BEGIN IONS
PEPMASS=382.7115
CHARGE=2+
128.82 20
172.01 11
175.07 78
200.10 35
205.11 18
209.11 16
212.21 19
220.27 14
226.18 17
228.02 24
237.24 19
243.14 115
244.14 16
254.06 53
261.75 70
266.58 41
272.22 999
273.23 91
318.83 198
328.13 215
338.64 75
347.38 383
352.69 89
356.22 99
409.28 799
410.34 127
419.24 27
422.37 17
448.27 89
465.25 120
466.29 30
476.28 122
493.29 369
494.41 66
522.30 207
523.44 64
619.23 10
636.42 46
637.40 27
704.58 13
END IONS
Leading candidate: AGNIHPR
Assignment confidence: 99%
Modified residues: none | Formula: C32H53N13O9 | Precursor error: -0.6 ppm | Matched intensity: 80% | Backbone bonds with an ion: 6 of 6 | Protein match: Ribonuclease R (rnr, O32231) | Location: 501-507 | Organism: Bacillus subtilis | Neutral mass: 763.408 Da | Peptide ends: one end was not made by the enzyme | Order not shown by the fragments: none
Assigned peaks: 175.07 (y1); 243.14 (b3); 261.75 (y4^2+); 272.22 (y2); 318.83 (y5^2+); 347.38 (y6^2+); 356.22 (b4); 409.28 (y3); 410.34 (y3 M+1); 465.25 (a5); 476.28 (b5-NH3); 493.29 (b5); 494.41 (b5 M+1); 522.30 (y4); 523.44 (y4 M+1); 636.42 (y5)

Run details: Sample species: Bacillus subtilis subsp. subtilis str. 168. Experimental condition: strain: 168; material: cells; medium: LB; extract: anti-FLAG affinity pull-down, in-gel tryptic digest. The sample was digested using trypsin. Measured on Q Exactive Plus. The fragment scans are low resolution (about ±0.5 m/z).